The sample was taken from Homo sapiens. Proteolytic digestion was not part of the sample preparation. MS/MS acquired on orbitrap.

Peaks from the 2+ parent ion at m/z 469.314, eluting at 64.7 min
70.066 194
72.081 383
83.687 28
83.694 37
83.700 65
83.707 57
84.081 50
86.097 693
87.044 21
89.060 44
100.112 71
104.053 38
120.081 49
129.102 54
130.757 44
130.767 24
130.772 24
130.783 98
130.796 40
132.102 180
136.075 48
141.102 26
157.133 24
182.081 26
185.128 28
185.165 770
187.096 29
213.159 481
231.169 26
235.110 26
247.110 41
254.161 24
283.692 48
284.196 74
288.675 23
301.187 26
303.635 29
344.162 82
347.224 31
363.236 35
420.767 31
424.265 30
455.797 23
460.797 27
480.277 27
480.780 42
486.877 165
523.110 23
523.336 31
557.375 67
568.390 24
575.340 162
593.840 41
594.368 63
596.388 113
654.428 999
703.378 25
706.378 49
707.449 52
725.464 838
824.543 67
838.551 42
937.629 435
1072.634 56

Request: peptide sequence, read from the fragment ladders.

Precursor at m/z 469.314 and 2+, hence neutral mass 936.613 Da.

The y ions, taken from the C-terminus, build up from water plus a proton (19.018):
y1 132.102: +113.084 = L/I
y2 231.169: +99.067 = V
y(n) 557.375: +326.206 = an unresolved gap
y(n) 654.428: +97.053 = P
y(n) 725.464: +71.036 = A
y(n) 838.551: +113.087 = L/I
How far from the last y ion to MH+? 99.07 = V

b series, N-terminal residue first, counted from a proton (1.007):
b2 213.159: +212.152 = maybe L/I + V; order not shown
b3 284.196: +71.037 = A
b(n) 707.449: +423.253 = an unresolved gap
The last b ion falls 212.16 short of MH+ minus water, which corresponds to maybe L/I + V; order not shown

Putting the steps together: VLAP[gap 326.206]VL. This is not a full sequence. L stands for leucine or isoleucine, which have the same mass.

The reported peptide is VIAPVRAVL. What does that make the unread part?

326.206 = VRA (calculated 326.207)
Calculated mass 936.612 Da; observed 936.613 Da.

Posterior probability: 0.99
Peak identities:
70.066	Imm-P
72.081	Imm-V
86.097	Imm-L/I
132.102	y1+
157.133	internal IA-CO
185.128	internal IA
185.165	a2+
213.159	b2+
231.169	y2+
284.196	b3+
363.236	y7++
424.265	internal APVR
460.797	prec-NH3++
523.336	internal PVRAV
557.375	y5+
654.428	y6+
707.449	b7+
725.464	y7+
838.551	y8+